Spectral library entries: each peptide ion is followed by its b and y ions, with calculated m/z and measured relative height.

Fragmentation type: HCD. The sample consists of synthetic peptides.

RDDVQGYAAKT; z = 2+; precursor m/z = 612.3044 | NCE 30
120.066 5 = y1 | 248.160 30 = y2 | 272.135 2 = b2 | 307.648 3 = b5(2+) |
319.198 10 = y3 | 336.159 4 = b6(2+) | 387.162 11 = b3 | 390.235 6 = y4 |
417.691 12 = b7(2+) | 453.209 10 = b8(2+) | 486.231 5 = b4 | 488.728 1 = b9(2+) |
552.775 4 = b10(2+) | 553.298 9 = y5 | 610.320 4 = y6 | 614.289 13 = b5 |
671.311 18 = b6 | 834.374 29 = b7 | 837.446 3 = y8 | 905.411 53 = b8 |
976.448 100 = b9 | 1104.543 3 = b10

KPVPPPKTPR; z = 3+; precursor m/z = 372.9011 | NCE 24
175.119 2 = y1 | 211.642 2 = b4(2+) | 226.155 3 = b2 | 260.168 2 = b5(2+) |
272.172 5 = y2 | 299.687 3 = y5(2+) | 325.223 6 = b3 | 348.214 10 = y6(2+) |
373.219 4 = y3 | 396.740 100 = y7(2+) | 422.276 12 = b4 | 446.274 4 = y8(2+) |
494.801 19 = y9(2+) | 501.314 7 = y4 | 519.329 3 = b5 | 598.367 16 = y5 |
695.420 6 = y6 | 792.473 11 = y7

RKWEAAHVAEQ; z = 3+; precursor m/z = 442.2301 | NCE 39
147.076 3 = y1 | 285.203 2 = b2 | 371.703 3 = b6(2+) | 440.233 100 = b7(2+) |
489.767 11 = b8(2+) | 525.286 3 = b9(2+) | 600.325 3 = b4 | 671.362 3 = b5 |
742.399 14 = b6 | 879.458 4 = b7

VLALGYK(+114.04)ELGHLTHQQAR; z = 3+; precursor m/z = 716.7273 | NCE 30
175.119 5 = y1 | 213.160 42 = b2 | 246.156 2 = y2 | 284.197 32 = b3 |
374.215 3 = y3 | 495.765 3 = y8(2+) | 502.273 9 = y4 | 524.276 4 = y9(2+) |
639.332 12 = y5 | 645.339 10 = y11(2+) | 740.380 18 = y6 | 766.408 19 = y12(2+) |
847.940 18 = y13(2+) | 853.464 11 = y7 | 876.450 100 = y14(2+) | 932.992 39 = y15(2+) |
968.511 72 = y16(2+) | 990.523 6 = y8 | 1025.053 8 = y17(2+) | 1047.544 13 = y9 |
1160.628 5 = y10 | 1289.671 5 = y11

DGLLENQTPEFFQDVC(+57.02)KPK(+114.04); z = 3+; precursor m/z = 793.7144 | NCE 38
173.056 5 = b2 | 261.156 13 = y1 | 286.140 27 = b3 | 358.208 100 = y2 |
399.224 4 = b4 | 486.303 16 = y3 | 528.266 3 = b5 | 568.282 1 = y8(2+) |
646.334 15 = y4 | 745.403 9 = y5 | 754.864 1 = y11(2+) | 770.368 1 = b7 |
860.429 12 = y6 | 871.416 3 = b8 | 988.488 4 = y7 | 1135.556 4 = y8 |
1282.625 2 = y9 | 1508.720 5 = y11

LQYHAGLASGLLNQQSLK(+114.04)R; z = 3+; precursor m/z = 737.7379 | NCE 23
175.119 31 = y1 | 242.150 26 = b2 | 405.213 7 = b3 | 417.257 22 = y2 |
437.249 13 = y6(2+) | 471.246 4 = b9(2+) | 494.270 57 = y7(2+) | 499.756 22 = b10(2+) |
530.341 17 = y3 | 550.812 40 = y8(2+) | 556.298 56 = b11(2+) | 607.354 8 = y9(2+) |
612.840 37 = b12(2+) | 617.373 80 = y4 | 635.865 8 = y10(2+) | 669.862 26 = b13(2+) |
679.381 11 = y11(2+) | 714.900 6 = y12(2+) | 733.891 58 = b14(2+) | 745.432 86 = y5 |
783.415 13 = b7 | 797.920 32 = b15(2+) | 799.952 13 = y14(2+) | 835.471 18 = y15(2+) |
841.436 11 = b16(2+) | 854.452 19 = b8 | 873.490 53 = y6 | 897.979 5 = b17(2+) |
904.000 27 = y16(2+) | 941.484 10 = b9 | 985.532 50 = y17(2+) | 987.533 100 = y7 |
998.505 48 = b10 | 1019.047 30 = b18(2+) | 1100.617 24 = y8 | 1111.589 96 = b11 |
1224.674 41 = b12 | 1338.716 12 = b13 | 1466.775 5 = b14

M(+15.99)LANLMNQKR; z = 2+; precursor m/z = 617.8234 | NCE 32
175.119 95 = y1 | 261.127 68 = b2 | 303.214 7 = y2 | 332.164 45 = b3 |
431.272 7 = y3 | 446.207 12 = b4 | 452.245 12 = y7(2+) | 487.764 30 = y8(2+) |
544.306 20 = y9(2+) | 545.315 25 = y4 | 559.291 14 = b5 | 676.356 61 = y5 |
789.440 27 = y6 | 903.483 89 = y7 | 974.520 100 = y8 | 1060.528 9 = b9 |
1087.604 14 = y9